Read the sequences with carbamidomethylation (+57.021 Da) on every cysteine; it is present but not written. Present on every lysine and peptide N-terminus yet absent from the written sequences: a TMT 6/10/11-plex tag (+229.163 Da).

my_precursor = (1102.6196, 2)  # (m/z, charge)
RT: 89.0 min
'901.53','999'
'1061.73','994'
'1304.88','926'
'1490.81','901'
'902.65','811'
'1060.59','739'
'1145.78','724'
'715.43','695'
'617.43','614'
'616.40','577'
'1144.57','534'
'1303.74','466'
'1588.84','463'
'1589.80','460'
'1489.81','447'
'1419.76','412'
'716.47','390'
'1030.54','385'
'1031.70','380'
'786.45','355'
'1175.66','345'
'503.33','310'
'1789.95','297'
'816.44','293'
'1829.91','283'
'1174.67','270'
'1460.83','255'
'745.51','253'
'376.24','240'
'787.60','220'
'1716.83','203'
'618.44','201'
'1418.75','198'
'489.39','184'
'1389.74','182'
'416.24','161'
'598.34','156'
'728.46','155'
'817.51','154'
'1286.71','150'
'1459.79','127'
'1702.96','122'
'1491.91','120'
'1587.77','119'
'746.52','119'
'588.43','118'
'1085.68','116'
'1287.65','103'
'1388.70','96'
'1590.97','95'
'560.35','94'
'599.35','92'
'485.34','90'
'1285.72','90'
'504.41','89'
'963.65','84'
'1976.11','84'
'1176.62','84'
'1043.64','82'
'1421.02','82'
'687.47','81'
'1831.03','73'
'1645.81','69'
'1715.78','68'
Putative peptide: SVSLVADENPFAQGALK, near certain, 99%
Mods: only the fixed ones | Calculated mass: 2203.2254 Da | Bond coverage: 15 of 16 | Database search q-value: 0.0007 | From protein: Gelsolin (GSN, P06396) | Location: 311-327 | Protein's organism: Homo sapiens | Neutral mass: 2203.225 Da
Peak identities: 901.53 = b7+ | 1060.59 = y8+ | 715.43 = b5+ | 617.43 = y4+ | 616.40 = b4+ | 1144.57 = b9+ | 1303.74 = y10+ | 1588.84 = y13+ | 1589.80 = y13+ iso1 | 1489.81 = y12+ | 716.47 = b5+ iso1 | 1030.54 = b8+ | 786.45 = b6+ | 503.33 = b3+ | 816.44 = y6+ | 1174.67 = y9+ | 745.51 = y5+ | 376.24 = y1+ | 787.60 = b6+ iso1 | 618.44 = y4+ iso1 | 1418.75 = y11+ | 489.39 = y2+ | 416.24 = b2+ | 598.34 = b4-H2O+ | 728.46 = y5-NH3+ | 817.51 = y6+ iso1 | 1286.71 = y10-NH3+ | 1459.79 = b12+ | 1587.77 = b13+ | 746.52 = y5+ iso1 | 1287.65 = y10-NH3+ iso1 | 1388.70 = b11+ | 560.35 = y3+ | 485.34 = b3-H2O+ | 1285.72 = y10-H2O+ | 504.41 = b3+ iso1 | 963.65 = y7+ | 1043.64 = y8-NH3+ | 687.47 = a5+ | 1715.78 = b15+

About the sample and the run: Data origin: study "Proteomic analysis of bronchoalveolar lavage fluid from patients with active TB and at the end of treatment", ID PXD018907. The origin of the sample is Homo sapiens. Sample details: material: bronchoalveolar lavage fluid supernatant; mixed groups: active TB pretreatment and end of treatment in one TMT set; extract: albumin and IgG depleted, C18 StageTip fractionated peptides; fraction: fraction 6. The enzyme used for digestion was trypsin. MS instrument: Orbitrap Fusion Lumos | fragmentation: CID. Expect fragment mass errors of up to 0.5 m/z.